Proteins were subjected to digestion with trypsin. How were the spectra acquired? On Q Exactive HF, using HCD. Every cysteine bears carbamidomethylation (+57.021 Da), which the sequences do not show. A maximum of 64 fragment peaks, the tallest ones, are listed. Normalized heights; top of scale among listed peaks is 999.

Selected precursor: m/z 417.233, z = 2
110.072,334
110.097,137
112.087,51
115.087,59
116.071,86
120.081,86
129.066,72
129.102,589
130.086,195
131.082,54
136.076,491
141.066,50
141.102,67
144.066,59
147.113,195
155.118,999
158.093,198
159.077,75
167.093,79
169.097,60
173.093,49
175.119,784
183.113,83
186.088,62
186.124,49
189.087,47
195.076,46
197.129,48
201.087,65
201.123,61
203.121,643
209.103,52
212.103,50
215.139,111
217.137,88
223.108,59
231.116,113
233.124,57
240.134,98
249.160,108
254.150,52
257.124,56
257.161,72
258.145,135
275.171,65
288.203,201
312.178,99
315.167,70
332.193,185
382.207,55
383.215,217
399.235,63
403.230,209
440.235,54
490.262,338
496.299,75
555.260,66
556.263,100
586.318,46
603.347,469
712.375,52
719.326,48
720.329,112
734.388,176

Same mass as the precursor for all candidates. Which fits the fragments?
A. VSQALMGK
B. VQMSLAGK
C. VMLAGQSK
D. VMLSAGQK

VMLSAGQK, choice D. Tally of matched b and y ions: 3 for A, 3 for B, 5 for C and 8 for D.

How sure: confident, 99%
What each peak is: y1-H2O at 129.102; y1-NH3 at 130.086; y1 at 147.113; a2 at 203.121; b2 at 231.116; internal-AGQ at 257.124; y2-H2O at 257.161; y2-NH3 at 258.145; y2 at 275.171; y3-NH3 at 315.167; y3 at 332.193; y4 at 403.230; y5 at 490.262; y6-NH3 at 586.318; y6 at 603.347; y7 at 734.388